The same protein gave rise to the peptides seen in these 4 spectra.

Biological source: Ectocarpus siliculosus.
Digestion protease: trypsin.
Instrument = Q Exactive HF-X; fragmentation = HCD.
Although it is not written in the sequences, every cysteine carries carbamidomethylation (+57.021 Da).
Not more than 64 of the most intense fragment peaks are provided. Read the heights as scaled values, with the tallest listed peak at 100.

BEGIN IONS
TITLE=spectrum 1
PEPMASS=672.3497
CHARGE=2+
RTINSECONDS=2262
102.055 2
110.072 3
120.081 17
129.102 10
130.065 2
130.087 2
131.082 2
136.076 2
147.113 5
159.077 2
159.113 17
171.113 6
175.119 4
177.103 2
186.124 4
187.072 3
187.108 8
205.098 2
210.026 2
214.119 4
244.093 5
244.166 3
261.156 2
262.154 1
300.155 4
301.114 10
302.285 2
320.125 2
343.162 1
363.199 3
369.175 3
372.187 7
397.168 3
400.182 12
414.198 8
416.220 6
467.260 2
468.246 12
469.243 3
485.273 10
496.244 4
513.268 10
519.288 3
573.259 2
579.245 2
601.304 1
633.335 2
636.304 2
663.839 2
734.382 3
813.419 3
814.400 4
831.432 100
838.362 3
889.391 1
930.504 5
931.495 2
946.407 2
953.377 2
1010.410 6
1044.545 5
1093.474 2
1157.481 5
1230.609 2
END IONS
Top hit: IGENVPTNGVTSR, 0.99
Explained peaks:
y1	175.119
y2	262.154
y3	363.199
y5	519.288
y6	633.335
y7	734.382
y8	831.432
y8^2	416.220
y9	930.504
y10	1044.545
y12	1230.609
b2	171.113
b3	300.155
b4	414.198
b5	513.268
y8-H2O	813.419
y8-NH3	814.400
b4-NH3	397.168
b5-NH3	496.244
a5	485.273
prec-NH3^2	663.839
int. GE-CO	159.077
int. NV-CO	186.124
int. GE	187.072
int. NV	214.119
int. EN	244.093
int. GEN	301.114
int. ENV	343.162
int. TNGV	372.187
int. GENV	400.182
int. PTNGV	469.243
imm E	102.055

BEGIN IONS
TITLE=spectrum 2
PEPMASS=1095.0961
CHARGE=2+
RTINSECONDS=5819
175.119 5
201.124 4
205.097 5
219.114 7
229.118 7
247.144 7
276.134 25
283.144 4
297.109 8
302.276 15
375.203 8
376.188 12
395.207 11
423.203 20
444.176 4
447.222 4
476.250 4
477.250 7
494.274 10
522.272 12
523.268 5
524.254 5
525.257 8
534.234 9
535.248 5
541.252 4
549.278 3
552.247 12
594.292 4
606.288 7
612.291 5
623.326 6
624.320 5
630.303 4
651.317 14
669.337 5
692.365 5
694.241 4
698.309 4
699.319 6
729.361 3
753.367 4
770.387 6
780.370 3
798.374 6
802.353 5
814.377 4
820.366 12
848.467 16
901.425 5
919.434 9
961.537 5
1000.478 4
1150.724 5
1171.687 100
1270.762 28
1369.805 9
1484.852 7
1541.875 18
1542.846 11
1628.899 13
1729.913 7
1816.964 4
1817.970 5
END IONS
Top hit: VTATSTSGDVVPLLGVMTATLR, 0.99
Explained peaks:
y1	175.119
y6	692.365
y8	848.467
y9	961.537
y11	1171.687
y12	1270.762
y13	1369.805
y14	1484.852
y15	1541.875
y16	1628.899
y18	1816.964
b2	201.124
b9	820.366
b10	919.434
b18	1729.913
b7-H2O	630.303
b9-H2O	802.353
b10-H2O	901.425
b11-H2O	1000.478
y18 isotope	1817.970

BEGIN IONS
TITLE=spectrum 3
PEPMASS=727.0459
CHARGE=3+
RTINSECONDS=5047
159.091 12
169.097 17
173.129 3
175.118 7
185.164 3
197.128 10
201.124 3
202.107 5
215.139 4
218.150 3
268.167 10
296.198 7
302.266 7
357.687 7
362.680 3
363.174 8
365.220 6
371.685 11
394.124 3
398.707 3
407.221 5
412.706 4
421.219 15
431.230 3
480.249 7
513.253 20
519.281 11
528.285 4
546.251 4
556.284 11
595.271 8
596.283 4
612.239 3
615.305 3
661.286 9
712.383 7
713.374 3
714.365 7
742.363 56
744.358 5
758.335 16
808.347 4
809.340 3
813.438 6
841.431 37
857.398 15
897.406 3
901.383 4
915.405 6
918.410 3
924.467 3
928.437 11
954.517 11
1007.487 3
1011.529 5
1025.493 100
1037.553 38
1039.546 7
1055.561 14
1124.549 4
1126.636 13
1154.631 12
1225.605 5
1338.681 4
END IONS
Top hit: ARDVNWVLTVPAVYDDFAK, 0.99
Explained peaks:
y2	218.150
y3	365.220
y4	480.249
y5	595.271
y6	758.335
y7	857.398
y8	928.437
y9	1025.493
y9^2	513.253
y10	1124.549
y11	1225.605
y12	1338.681
b5	556.284
b6	742.363
b6^2	371.685
b7	841.431
b7^2	421.219
b8	954.517
b9	1055.561
b9^2	528.285
b10	1154.631
y2-NH3	201.124
y9-H2O	1007.487
b6-H2O^2	362.680
b6-NH3^2	363.174
b7-NH3^2	412.706
b9-H2O	1037.553
b9-H2O^2	519.281
a6	714.365
a7	813.438
a10	1126.636
int. PA	169.097
int. VP	197.128
int. LT	215.139
int. VPA	268.167
int. YDD	394.124
int. PAVY	431.230
int. PAVYDD	661.286
imm W	159.091

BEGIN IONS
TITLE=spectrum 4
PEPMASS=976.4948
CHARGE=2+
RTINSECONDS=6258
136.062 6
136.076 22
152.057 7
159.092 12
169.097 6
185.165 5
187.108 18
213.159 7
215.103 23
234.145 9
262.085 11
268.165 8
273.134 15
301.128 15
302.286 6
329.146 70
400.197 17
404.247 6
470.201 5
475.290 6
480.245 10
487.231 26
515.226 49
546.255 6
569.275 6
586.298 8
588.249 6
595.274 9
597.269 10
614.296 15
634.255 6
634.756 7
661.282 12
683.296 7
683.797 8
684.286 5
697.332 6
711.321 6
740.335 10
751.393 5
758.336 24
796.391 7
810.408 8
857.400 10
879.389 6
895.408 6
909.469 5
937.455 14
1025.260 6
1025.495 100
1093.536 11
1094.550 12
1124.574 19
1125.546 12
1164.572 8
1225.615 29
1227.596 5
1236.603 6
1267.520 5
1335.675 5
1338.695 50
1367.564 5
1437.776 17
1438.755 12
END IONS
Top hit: DVNWVLTVPAVYDDFAK, 0.99
Explained peaks:
y4	480.245
y5	595.274
y6	758.336
y7	857.400
y9	1025.495
y10	1124.574
y11	1225.615
y12	1338.695
y13	1437.776
b2	215.103
b3	329.146
b4	515.226
b5	614.296
y6-H2O	740.335
b5-NH3	597.269
b7-H2O	810.408
a2	187.108
a4	487.231
a5	586.298
int. PA	169.097
int. VL-CO	185.165
int. VL	213.159
int. VPA	268.165
int. NW-CO	273.134
int. NW	301.128
int. VNW	400.197
int. PAVYD	546.255
int. PAVYDD	661.282
imm Y	136.076
imm W	159.092

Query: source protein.
Heat shock protein 70 (Hsp, D7FKB7).

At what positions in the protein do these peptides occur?
VTATSTSGDVVPLLGVMTATLR (208-229), ARDVNWVLTVPAVYDDFAK (249-267), DVNWVLTVPAVYDDFAK (251-267), IGENVPTNGVTSR (592-604).

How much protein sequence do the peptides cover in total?
Out of 707 residues, 54; that is 8%.